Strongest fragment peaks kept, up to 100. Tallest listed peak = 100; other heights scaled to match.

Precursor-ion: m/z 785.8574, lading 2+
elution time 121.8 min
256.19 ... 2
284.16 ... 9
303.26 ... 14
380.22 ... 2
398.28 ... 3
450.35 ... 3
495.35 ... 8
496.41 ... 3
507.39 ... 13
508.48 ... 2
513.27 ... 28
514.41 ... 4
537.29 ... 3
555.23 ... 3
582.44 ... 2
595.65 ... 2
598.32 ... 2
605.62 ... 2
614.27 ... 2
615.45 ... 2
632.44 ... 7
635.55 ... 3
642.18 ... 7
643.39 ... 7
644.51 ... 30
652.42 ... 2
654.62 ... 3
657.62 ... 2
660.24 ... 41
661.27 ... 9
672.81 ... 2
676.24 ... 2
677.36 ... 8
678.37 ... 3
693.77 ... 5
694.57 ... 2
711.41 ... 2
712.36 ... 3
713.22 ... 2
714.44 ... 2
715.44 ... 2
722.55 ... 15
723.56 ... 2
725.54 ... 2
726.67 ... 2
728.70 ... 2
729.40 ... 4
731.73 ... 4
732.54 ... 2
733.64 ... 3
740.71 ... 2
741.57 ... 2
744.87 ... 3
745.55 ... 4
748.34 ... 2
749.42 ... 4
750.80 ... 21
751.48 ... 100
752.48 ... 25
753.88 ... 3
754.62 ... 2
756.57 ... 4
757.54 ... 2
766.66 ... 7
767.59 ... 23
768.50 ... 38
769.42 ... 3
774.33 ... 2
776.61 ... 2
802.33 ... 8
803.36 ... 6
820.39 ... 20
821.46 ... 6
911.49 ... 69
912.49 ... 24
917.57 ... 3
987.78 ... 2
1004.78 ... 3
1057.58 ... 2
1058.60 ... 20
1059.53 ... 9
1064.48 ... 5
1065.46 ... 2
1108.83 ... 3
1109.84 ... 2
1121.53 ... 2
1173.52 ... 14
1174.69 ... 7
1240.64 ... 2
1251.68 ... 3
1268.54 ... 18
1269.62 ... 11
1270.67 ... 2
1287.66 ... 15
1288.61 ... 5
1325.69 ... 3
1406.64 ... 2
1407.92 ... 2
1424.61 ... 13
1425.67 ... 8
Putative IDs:
1. (fo)-VGVNDFC(cam)PM(ox)GFGVK, favoured, 75%
2. (fo)-VGVNDFC(cam)P(ox)MGFGVK, outside chance, 10%
3. none of these, outside chance, 15%
Positional isomers that this scan does not fully resolve.
Protein match: Biglycan (BGN, P21810); Location: 315-328
Peak labels, assuming the first:
a3	256.19
b3	284.16
y3	303.26
b4-H2O	380.22
b4	398.28
y4	450.35
b5-H2O	495.35
b5-H2O 13C	496.41
y5	507.39
y5 13C	508.48
b5	513.27
b5 13C	514.41
a6	632.44
y11 2+	644.51
b6	660.24
b6 13C	661.27
y13 2+	722.55
y7	751.48
y7 13C	752.48
b7-H2O	802.33
b7	820.39
b7 13C	821.46
y8	911.49
y8 13C	912.49
b8	917.57
y9	1058.60
y9 13C	1059.53
b9	1064.48
b9 13C	1065.46
b10	1121.53
y10	1173.52
y10 13C	1174.69
b11	1268.54
y11	1287.66
y11 13C	1288.61
b12	1325.69
b13-H2O	1406.64
b13	1424.61

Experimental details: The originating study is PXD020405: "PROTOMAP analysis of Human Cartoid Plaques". The sample derives from Homo sapiens. Conditions of this sample: material: carotid atherosclerotic plaque tissue; clinical group: carotid atherosclerosis; method: SDS-PAGE in-gel tryptic digest, label-free LC-MS/MS; fraction: gel band 1. Peptides were generated by digestion with trypsin. Which fragmentation method? CID. Fragments were measured at unit resolution, so match them within 0.5 m/z.